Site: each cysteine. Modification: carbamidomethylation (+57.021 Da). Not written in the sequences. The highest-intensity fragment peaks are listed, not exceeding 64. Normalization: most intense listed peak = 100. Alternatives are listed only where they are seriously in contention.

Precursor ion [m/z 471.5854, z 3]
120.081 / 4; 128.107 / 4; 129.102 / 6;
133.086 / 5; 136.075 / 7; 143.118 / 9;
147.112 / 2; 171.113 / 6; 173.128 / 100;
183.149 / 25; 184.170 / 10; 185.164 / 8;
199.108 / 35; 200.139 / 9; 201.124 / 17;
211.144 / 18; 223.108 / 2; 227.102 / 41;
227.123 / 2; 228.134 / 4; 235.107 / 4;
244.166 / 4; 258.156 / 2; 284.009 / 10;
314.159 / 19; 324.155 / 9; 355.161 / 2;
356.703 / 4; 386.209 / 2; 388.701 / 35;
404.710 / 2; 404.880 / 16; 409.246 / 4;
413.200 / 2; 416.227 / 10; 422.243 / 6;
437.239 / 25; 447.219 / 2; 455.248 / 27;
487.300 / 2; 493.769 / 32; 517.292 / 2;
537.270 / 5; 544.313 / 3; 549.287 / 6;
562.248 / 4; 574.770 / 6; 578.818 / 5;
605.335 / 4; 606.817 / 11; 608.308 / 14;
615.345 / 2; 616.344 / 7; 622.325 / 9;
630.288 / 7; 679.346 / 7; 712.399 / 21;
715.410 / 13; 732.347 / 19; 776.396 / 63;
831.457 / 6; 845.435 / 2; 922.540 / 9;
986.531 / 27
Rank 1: SIPEPLPAADM(+15.99)KK (confidence 0.99)
PTMs: oxidation on M11
Calculated monoisotopic mass: 1411.7381 Da
Precursor error: -2.6 ppm
Intensity explained: 70%
Cleavages seen: 8 of 12
Observed mass: 1411.734 Da
Peak assignments: 129.10 (y1-H2O); 147.11 (y1); 173.13 (a2); 183.15 (IP-CO internal); 199.11 (PE-CO internal); 201.12 (b2); 211.14 (IP internal); 227.10 (PE internal); 324.16 (PEP internal); 355.16 (PAAD internal); 356.70 (y7-CH4SO++); 388.70 (y7++); 404.88 (y11+++); 422.24 (y3); 437.24 (IPEP internal); 493.77 (y9++); 537.27 (y4); 549.29 (y10-H2O++); 606.82 (y11++); 608.31 (y5); 615.35 (y6-CH4SO); 630.29 (PAADM(+15.99)K internal); 679.35 (y6); 712.40 (y7-CH4SO); 776.40 (y7); 922.54 (y9-CH4SO); 986.53 (y9)

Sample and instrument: Species sampled: Homo sapiens. Cleaved with trypsin. Frag. method: HCD.